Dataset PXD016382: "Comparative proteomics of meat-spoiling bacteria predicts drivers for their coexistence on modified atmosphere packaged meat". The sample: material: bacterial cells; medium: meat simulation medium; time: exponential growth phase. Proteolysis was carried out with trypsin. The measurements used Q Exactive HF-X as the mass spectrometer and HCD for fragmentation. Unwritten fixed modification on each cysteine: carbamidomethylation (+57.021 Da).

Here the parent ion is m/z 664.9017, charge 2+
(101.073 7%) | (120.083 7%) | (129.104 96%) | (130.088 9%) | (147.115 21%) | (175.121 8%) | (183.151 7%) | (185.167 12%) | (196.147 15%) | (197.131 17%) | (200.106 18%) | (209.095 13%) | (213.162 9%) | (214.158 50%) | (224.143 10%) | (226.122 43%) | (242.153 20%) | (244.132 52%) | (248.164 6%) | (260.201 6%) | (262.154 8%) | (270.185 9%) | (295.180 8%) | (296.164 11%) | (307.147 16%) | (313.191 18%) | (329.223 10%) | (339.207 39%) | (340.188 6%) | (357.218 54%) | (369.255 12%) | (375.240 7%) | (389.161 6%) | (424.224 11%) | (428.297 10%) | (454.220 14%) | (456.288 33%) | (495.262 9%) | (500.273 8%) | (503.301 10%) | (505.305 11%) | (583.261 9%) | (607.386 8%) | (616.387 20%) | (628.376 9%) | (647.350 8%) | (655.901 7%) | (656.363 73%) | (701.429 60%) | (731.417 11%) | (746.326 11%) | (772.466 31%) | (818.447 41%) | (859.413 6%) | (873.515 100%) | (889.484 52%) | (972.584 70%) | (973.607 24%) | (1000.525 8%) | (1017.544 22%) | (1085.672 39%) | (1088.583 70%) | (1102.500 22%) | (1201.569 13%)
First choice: DKLVTAPVGTSLK
Confidence: high, 99%
Monoisotopic mass: 1327.7711 Da
Explained intensity: 51%
Bonds covered: 9 of 12
Taxon: Carnobacterium divergens
Measured neutral mass: 1327.789 Da
Order taken from the database: P7-V8, G9-S11
Assigned peaks: 129.10 = y1-H2O | 130.09 = y1-NH3 | 147.12 = y1 | 185.17 = internal LV-CO | 197.13 = internal PV | 213.16 = internal LV | 226.12 = b2-H2O | 244.13 = b2 | 260.20 = y2 | 329.22 = a3 | 339.21 = b3-H2O | 340.19 = b3-NH3 | 357.22 = b3 | 456.29 = b4 | 505.31 = y5 | 607.39 = y12(2+) | 628.38 = b6 | 655.90 = precursor-H2O(2+) | 701.43 = y7 | 772.47 = y8 | 873.52 = y9 | 972.58 = y10 | 1085.67 = y11
Further peaks fit a co-eluting peptide: QIAQASDIQLSR, charge 2, m/z 665.37; its peaks: 175.12 = y1 | 242.15 = b2 | 262.15 = y2 | 313.19 = b3 | 375.24 = y3 | 503.30 = y4 | 616.39 = y5 | 731.42 = y6 | 818.45 = y7 | 889.48 = y8 | 1017.54 = y9 | 1088.58 = y10